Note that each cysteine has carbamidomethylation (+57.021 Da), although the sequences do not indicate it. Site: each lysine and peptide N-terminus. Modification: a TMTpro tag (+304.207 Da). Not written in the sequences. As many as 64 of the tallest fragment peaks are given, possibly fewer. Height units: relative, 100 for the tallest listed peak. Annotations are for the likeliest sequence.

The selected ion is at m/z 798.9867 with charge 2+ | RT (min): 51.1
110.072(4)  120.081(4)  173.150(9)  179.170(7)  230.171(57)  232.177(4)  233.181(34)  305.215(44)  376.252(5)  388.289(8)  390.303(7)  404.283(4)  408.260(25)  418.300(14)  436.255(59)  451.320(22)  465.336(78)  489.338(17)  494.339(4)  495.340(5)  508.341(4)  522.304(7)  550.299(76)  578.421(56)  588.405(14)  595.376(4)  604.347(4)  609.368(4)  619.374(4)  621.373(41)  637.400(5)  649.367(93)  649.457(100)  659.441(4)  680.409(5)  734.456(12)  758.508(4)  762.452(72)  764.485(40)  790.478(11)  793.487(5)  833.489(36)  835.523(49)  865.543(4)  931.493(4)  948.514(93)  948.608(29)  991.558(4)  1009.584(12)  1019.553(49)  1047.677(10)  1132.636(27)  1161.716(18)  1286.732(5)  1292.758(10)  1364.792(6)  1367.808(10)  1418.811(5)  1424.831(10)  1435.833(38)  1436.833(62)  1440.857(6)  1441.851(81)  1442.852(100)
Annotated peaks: no ion series assigned
First choice: no reliable match

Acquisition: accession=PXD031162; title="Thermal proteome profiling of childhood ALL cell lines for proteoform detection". The specimen is from Homo sapiens. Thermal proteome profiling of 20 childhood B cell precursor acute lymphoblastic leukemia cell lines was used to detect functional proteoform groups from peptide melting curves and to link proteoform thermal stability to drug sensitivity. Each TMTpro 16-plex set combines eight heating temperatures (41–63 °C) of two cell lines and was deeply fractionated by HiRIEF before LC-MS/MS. Conditions of this sample: material: cells; health: childhood B cell precursor acute lymphoblastic leukemia; extract: soluble protein after heat treatment; fraction: 56. Protease for the digest: trypsin. Fragmentation by HCD; spectra measured on Q Exactive HF.